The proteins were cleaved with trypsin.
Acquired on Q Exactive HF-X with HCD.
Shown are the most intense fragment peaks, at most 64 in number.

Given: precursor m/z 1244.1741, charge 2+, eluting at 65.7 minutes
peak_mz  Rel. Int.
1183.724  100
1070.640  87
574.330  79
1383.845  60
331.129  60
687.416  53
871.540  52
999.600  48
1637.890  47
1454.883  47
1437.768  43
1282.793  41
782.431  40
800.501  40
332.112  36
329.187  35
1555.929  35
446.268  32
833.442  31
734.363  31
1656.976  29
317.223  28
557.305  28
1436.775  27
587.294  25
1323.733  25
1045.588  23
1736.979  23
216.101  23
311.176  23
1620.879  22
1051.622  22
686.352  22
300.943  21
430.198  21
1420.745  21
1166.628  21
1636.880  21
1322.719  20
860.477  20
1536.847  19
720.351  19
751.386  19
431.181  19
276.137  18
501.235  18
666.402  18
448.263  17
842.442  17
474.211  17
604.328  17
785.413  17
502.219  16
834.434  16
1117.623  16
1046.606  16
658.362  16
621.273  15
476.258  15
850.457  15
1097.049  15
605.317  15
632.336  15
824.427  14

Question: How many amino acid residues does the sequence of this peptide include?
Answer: 25 residues in total.

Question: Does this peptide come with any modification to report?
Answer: No, there is none to report.

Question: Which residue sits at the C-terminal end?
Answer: Lysine (K)

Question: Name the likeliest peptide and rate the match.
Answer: {"TNDVAGDGTTTATVLAQALIQEGLK": "99%"}

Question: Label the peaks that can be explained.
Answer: 216.101 b2, 317.223 y3, 331.129 b3, 430.198 b4, 446.268 y4, 501.235 b5, 557.305 y5-NH3, 574.330 y5, 687.416 y6, 800.501 y7, 871.540 y8, 999.600 y9, 1070.640 y10, 1183.724 y11, 1282.793 y12, 1383.845 y13, 1454.883 y14, 1555.929 y15, 1656.976 y16

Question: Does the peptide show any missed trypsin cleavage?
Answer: None.

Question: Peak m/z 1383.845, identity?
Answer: The peak at m/z 1383.845 comes from y13, that is, the last 13 residues (TVLAQALIQEGLK), charge 1+.

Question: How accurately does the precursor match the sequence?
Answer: The calculated value is m/z 1244.1505, and the resulting error is +19.0 ppm.